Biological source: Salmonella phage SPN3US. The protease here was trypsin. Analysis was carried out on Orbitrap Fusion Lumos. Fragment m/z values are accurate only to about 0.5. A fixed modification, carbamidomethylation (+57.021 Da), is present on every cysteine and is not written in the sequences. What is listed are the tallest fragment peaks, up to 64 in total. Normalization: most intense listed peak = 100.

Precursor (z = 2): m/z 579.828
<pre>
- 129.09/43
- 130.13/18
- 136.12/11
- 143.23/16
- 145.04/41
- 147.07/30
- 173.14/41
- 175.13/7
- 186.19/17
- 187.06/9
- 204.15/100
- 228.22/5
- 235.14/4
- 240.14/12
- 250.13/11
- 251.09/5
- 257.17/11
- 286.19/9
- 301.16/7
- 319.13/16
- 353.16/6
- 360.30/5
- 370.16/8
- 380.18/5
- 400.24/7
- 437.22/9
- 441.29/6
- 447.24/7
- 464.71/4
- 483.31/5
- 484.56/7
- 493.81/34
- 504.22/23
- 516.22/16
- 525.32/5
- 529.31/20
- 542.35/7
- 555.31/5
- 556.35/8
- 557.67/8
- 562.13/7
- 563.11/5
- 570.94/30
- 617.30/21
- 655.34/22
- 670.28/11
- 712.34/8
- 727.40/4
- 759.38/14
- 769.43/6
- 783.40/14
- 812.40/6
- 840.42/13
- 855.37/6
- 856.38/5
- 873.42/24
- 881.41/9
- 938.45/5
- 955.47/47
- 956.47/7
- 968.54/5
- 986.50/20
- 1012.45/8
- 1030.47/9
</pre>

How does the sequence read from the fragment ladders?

For the precursor at m/z 579.828 in charge state 2+, the neutral mass is 1157.641 Da.

y ladder as read from the C-terminus, with water plus a proton (19.018) as the base:
y1 147.07: +128.05 = K/Q
y2 204.15: +57.08 = G
y3 319.13: +114.98 = D
y(n) 447.24: +128.11 = tentatively K/Q, or A + G, order unknown
y(n) 504.22: +56.98 = G
y(n) 617.30: +113.08 = L/I
y(n) 759.38: +142.08 = a mass that would fit A + A
y(n) 873.42: +114.04 = N
y(n) 986.50: +113.08 = L/I
Remaining mass between the last y ion and MH+: 172.15 = tentatively A + T, or D + G, order unknown

From the N-terminus, the b series, with one proton (1.007) as its origin:
b2 173.14: +172.13 = tentatively A + T, or D + G, order unknown
b3 286.19: +113.05 = L/I
b4 400.24: +114.05 = N
b(n) 542.35: +142.11 = a mass that would fit A + A
b(n) 655.34: +112.99 = L/I
b(n) 712.34: +57.00 = G
b(n) 769.43: +57.09 = G
b(n) 840.42: +70.99 = A
b(n) 955.47: +115.05 = D
b(n) 1012.45: +56.98 = G
Last b ion to MH+ minus water: 128.19 = K/Q

From these steps alone: <172.13>LN<142.11>LGGADG(K/Q). Mass does not tell L from I, so L stands for either.

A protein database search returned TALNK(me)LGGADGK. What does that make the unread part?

The gap of 172.13 is TA, calculated 172.085.
The gap of 142.11 is K(me), calculated 142.111.
The peptide's calculated mass is 1157.640 Da.

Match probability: 0.90
Fragment annotation: 129.09 -> y1-H2O+, 145.04 -> a2+, 147.07 -> y1+, 173.14 -> b2+, 204.15 -> y2+, 286.19 -> b3+, 301.16 -> y3-H2O+, 319.13 -> y3+, 380.18 -> y8++, 400.24 -> b4+, 437.22 -> y9++, 447.24 -> y5+, 493.81 -> y10++, 504.22 -> y6+, 525.32 -> b5-NH3+, 529.31 -> y11++, 542.35 -> b5+, 570.94 -> precursor-H2O++, 617.30 -> y7+, 655.34 -> b6+, 712.34 -> b7+, 759.38 -> y8+, 769.43 -> b8+, 840.42 -> b9+, 855.37 -> y9-H2O+, 873.42 -> y9+, 938.45 -> b10-NH3+, 955.47 -> b10+, 956.47 -> b10+ 13C, 968.54 -> y10-H2O+, 986.50 -> y10+, 1012.45 -> b11+